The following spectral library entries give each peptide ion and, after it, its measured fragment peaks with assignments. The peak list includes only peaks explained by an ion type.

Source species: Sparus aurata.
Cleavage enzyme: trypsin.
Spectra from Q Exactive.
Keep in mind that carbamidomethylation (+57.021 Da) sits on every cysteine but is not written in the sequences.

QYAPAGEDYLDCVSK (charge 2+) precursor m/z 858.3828
1353.591 / 999 (y12), 363.163 / 765 (b3), 264.133 / 658 (a2), 292.127 / 579 (b2), 677.299 / 554 (y12^2), 1185.502 / 396 (y10)
234.143 / 369 (y2), 169.096 / 340 (internal AP), 275.101 / 321 (b2-17), 141.101 / 320 (internal AP-28), 345.153 / 314 (b3-18), 274.116 / 299 (b2-18)
608.266 / 294 (y5), 1256.537 / 273 (y11), 493.241 / 268 (y4), 1424.629 / 255 (y13), 226.117 / 234 (internal PAG), 849.371 / 225 (p-18^2)
136.075 / 221 (imm(Y)), 999.436 / 217 (y8), 884.412 / 211 (y7), 470.186 / 207 (internal PAGED), 346.138 / 203 (b3-17), 129.101 / 194 (y1-18)
355.158 / 173 (internal PAGE), 147.112 / 165 (y1), 721.349 / 147 (y6), 1128.480 / 107 (y9), 712.816 / 106 (y13^2), 443.191 / 97 (b4-17)
633.247 / 81 (internal PAGEDY), 333.211 / 76 (y3), 297.154 / 65 (internal APAG), 129.065 / 62 (internal AG), 216.133 / 60 (y2-18), 1336.574 / 56 (y12-17)
133.042 / 53 (imm(C(cam))), 130.085 / 52 (y1-17)
Confidence: confident, 99%

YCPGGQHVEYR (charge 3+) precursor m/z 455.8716
136.076 / 999 (imm(Y)), 110.072 / 901 (imm(H)), 175.119 / 477 (y1), 338.183 / 222 (y2), 703.351 / 179 (y5), 566.294 / 175 (y4)
101.072 / 159 (imm(Q)), 102.056 / 155 (imm(E)), 467.226 / 148 (y3), 521.758 / 141 (y9^2), 945.452 / 121 (y8), 340.161 / 89 (internal PGGQ)
158.093 / 89 (y1-17), 444.721 / 87 (y7^2), 112.087 / 86 (imm(R-17)), 473.231 / 86 (y8^2), 888.429 / 72 (y7), 133.043 / 69 (imm(C(cam)))
576.290 / 68 (internal PGGQHV), 464.717 / 63 (y8-17^2)
Confidence: confident, 99%

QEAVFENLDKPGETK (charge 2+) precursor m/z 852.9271
1277.629 / 999 (y11), 531.274 / 978 (y5), 329.143 / 824 (b3), 844.413 / 778 (p-17^2), 1001.521 / 725 (y9), 659.372 / 663 (y6)
411.187 / 590 (b4-17), 843.915 / 590 (p-18^2), 129.101 / 568 (y1-18), 258.107 / 540 (b2), 147.112 / 445 (y1), 248.159 / 428 (y2)
120.080 / 410 (imm(F)), 311.133 / 406 (b3-18), 130.085 / 333 (y1-17), 312.117 / 328 (b3-17), 1130.561 / 293 (y10), 774.396 / 262 (y7)
228.132 / 244 (internal NL), 284.124 / 202 (internal PGE)
Confidence: confident, 99%